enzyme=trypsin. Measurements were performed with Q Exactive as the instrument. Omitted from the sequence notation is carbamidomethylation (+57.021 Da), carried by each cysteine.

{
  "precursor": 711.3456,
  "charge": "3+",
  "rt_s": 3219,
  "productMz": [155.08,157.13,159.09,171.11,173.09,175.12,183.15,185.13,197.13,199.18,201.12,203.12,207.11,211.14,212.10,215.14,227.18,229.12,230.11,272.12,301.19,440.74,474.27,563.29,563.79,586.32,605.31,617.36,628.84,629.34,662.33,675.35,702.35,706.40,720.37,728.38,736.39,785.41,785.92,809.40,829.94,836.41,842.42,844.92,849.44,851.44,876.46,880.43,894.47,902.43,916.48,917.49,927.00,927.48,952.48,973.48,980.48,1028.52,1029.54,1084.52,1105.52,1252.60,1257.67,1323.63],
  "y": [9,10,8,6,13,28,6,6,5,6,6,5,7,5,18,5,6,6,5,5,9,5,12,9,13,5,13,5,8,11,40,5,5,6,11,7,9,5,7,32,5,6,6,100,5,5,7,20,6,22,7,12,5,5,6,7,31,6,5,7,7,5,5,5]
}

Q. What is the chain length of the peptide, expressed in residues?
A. 20 amino acid residues.

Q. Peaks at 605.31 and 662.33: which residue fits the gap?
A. A gap of 57.02 fits glycine (G), residue mass 57.02.

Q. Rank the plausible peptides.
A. {"ATGVDPTRYSGFAFGMGLER": "99%"}

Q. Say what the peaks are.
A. 175.12 y1; 474.27 y4; 605.31 y5; 662.33 y6; 809.40 y7; 880.43 y8; 1084.52 y10; 844.92 y15++; 902.43 y16++; 980.48 y18++; 173.09 b2; 230.11 b3; 1105.52 b11; 1252.60 b12; 1323.63 b13; 836.41 y15-NH3++; 155.08 b2-H2O; 212.10 b3-H2O; 171.11 int GL; 272.12 int GVD

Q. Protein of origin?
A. Phenylalanine--tRNA ligase alpha subunit (pheS, Q0RFA3), residues 319 to 338.

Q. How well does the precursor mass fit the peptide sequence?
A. The calculated m/z comes out at 711.3458, for an error of -0.3 ppm.